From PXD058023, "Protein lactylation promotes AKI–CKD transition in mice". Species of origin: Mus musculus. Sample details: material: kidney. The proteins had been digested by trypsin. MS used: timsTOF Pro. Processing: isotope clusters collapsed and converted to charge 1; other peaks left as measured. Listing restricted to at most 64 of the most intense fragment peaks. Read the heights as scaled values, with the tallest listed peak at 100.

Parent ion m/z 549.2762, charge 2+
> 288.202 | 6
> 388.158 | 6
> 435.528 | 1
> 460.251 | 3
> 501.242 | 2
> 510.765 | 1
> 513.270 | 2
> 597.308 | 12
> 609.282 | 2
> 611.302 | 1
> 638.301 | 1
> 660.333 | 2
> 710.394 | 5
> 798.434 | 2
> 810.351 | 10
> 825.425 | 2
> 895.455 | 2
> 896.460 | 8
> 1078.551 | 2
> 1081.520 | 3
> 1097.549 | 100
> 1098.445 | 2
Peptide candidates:
1. SNWLHGDIR [99%]
Calculated mass: 1096.5414 Da
Explained intensity: 88%
Backbone bonds with an ion: 5 of 8
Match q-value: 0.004
Measured neutral mass: 1096.538 Da
Termini: one end was not made by the enzyme
Residues whose order the peaks leave open: S1-N2, G6-D7, I8-R9
Peaks accounted for: 1097.549 parent, 597.308 y_5, 810.351 b_7, 896.460 y_7, 288.202 y_2, 388.158 b_3, 710.394 y_6, 460.251 y_4, 501.242 b_4, 638.301 b_5